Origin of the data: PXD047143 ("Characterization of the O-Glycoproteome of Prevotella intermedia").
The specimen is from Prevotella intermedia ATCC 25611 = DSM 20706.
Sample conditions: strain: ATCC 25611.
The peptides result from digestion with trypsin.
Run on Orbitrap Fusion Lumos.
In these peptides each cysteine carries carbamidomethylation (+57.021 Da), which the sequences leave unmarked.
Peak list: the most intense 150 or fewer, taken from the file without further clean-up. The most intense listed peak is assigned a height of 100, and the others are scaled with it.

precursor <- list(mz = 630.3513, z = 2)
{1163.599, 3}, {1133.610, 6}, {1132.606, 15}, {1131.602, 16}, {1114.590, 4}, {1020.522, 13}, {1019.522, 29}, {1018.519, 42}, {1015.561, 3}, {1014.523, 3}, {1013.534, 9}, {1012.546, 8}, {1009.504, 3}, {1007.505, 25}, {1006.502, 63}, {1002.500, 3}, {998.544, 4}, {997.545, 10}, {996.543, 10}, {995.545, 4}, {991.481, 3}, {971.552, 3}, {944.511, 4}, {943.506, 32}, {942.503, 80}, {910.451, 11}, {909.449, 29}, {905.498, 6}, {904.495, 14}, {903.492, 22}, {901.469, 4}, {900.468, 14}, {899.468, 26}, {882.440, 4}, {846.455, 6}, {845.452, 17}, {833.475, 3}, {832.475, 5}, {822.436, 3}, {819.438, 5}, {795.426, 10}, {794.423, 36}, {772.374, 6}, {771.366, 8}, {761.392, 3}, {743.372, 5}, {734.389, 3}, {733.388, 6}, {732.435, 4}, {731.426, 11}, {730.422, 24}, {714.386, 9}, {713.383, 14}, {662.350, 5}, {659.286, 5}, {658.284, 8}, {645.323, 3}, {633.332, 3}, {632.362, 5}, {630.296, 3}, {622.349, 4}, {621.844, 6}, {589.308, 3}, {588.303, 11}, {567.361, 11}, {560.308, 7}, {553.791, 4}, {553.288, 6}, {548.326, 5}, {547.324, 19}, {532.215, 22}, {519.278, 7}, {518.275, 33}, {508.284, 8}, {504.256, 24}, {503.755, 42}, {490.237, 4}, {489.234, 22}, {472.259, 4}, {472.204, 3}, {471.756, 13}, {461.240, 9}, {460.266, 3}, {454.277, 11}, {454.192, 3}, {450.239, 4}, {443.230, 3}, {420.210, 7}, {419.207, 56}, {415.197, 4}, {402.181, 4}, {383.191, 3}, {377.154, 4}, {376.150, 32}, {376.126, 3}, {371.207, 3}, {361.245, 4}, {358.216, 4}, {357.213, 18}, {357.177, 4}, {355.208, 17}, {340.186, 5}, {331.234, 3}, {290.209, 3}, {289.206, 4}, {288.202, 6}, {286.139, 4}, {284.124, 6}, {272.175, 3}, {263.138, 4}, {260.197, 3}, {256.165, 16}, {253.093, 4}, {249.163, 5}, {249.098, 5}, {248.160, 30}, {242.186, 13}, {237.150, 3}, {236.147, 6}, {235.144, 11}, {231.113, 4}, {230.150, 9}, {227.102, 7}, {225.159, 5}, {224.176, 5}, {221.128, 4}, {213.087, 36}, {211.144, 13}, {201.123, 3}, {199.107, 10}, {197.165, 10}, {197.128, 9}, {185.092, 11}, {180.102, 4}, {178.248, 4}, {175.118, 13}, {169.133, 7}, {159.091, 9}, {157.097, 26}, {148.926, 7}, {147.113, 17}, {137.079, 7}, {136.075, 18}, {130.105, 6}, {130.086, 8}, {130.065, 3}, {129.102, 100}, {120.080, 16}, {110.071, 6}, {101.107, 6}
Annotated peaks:
147.11,y1
248.16,y2
361.25,y3
547.32,y4
662.35,y5
733.39,y6
903.49,y8
1018.52,y9
1131.60,y10
242.19,b2
357.21,b3
713.38,b7
899.47,b8
450.24,b8++
1012.55,b9
129.10,y1-H2O
130.09,y1-NH3
230.15,y2-H2O
645.32,y5-NH3
224.18,b2-H2O
225.16,b2-NH3
340.19,b3-NH3
882.44,b8-NH3
101.11,a1
621.84,precursor-NH3++
286.14,internal LN[Deamidated]G
357.18,internal N[Deamidated]GLA
415.20,internal DWI
159.09,immonium W
130.11,y1-H2O isotope
249.16,y2 isotope
358.22,b3 isotope
548.33,y4 isotope
622.35,precursor-NH3++ isotope
714.39,b7 isotope
734.39,y6 isotope
900.47,b8 isotope
901.47,b8 2nd isotope
904.50,y8 isotope
905.50,y8 2nd isotope
1019.52,y9 isotope
1020.52,y9 2nd isotope
1132.61,y10 isotope
1133.61,y10 2nd isotope
Top hit: KLN[Deamidated]GLADWITK 99%
Modified residues: deamidation on N3
Formula: C58H94N14O17
Monoisotopic mass: 1258.6921 Da
Explained intensity: 32%
Observed mass: 1258.688 Da
Residues whose order the peaks leave open: G4-L5